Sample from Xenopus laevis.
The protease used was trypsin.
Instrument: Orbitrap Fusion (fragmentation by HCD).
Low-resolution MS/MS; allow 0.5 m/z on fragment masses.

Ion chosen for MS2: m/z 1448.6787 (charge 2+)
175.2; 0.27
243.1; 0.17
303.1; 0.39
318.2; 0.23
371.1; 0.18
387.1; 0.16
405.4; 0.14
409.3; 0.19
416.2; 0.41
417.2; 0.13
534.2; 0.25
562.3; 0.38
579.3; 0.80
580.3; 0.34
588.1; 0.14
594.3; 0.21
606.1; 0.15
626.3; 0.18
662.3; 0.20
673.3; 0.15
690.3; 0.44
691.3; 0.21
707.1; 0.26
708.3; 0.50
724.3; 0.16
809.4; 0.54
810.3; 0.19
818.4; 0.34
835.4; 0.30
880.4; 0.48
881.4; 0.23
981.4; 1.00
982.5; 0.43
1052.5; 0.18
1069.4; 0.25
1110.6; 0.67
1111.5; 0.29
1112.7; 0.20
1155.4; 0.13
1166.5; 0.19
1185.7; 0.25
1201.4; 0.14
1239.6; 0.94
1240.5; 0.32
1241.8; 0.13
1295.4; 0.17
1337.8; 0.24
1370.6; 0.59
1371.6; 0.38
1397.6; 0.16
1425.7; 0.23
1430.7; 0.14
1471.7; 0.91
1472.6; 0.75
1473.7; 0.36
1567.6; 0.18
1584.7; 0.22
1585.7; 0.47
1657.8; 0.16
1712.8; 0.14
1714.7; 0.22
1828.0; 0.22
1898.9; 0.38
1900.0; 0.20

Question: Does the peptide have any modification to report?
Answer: No, nothing to report.

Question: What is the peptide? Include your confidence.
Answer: {"IGFFNQQYADQLTMEETATEYLQR": "99%"}

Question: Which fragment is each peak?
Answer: 175.2 is y1, 303.1 is y2, 416.2 is y3, 708.3 is y5, 809.4 is y6, 880.4 is y7, 1110.6 is y9, 1239.6 is y10, 1370.6 is y11, 1471.7 is y12, 1584.7 is y13, 1712.8 is y14, 1828.0 is y15, 1898.9 is y16, 318.2 is b3, 835.4 is b7, 1069.4 is b9, 1425.7 is b12, 1657.8 is b14, 562.3 is b5-NH3, 690.3 is b6-NH3, 818.4 is b7-NH3, 1052.5 is b9-NH3, 1166.5 is b10-H2O, 1295.4 is b11-NH3, 1397.6 is a12, 579.3 is y4 or b5, 981.4 is y8 or b8-NH3, 417.2 is y3 isotope, 810.3 is y6 isotope, 881.4 is y7 isotope, 1111.5 is y9 isotope, 1240.5 is y10 isotope, 1371.6 is y11 isotope, 1472.6 is y12 isotope, 1900.0 is y16 isotope

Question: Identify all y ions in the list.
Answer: y1, y2, y3, y5, y6, y7, y9, y10, y11, y12, y13, y14, y15 and y16.